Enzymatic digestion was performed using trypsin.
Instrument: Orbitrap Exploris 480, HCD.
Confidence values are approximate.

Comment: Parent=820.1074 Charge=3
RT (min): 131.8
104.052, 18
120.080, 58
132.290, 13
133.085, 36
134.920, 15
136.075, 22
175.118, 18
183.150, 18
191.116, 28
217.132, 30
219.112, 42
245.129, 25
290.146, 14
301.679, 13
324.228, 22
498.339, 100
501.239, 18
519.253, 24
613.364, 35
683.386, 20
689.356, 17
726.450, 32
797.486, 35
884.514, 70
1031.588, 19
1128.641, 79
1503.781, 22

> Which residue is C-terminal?
Residue: arginine (R).

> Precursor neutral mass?
Mass (neutral) 2457.300 Da, computed as (m/z − 1.00728) × 3.

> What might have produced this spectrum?
AFATGAPILLMDEPFSALDPLIR
Probability correct: 0.99

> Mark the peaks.
y1 at 175.12, y4 at 498.34, y5 at 613.36, y6 at 726.45, y7 at 797.49, y8 at 884.51, y9 at 1031.59, y10 at 1128.64, b2 at 219.11, b3 at 290.15, b6 at 519.25, b6-H2O at 501.24, a2 at 191.12, int(LM) at 245.13, int(PIL) at 324.23, Imm-M at 104.05, Imm-F at 120.08

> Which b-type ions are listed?
b2, b3 and b6.

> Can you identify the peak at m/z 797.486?
What appears at m/z 797.486 is y7, namely the last 7 residues (ALDPLIR), charge 1+.

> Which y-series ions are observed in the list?
y1, y4, y5, y6, y7, y8, y9 and y10.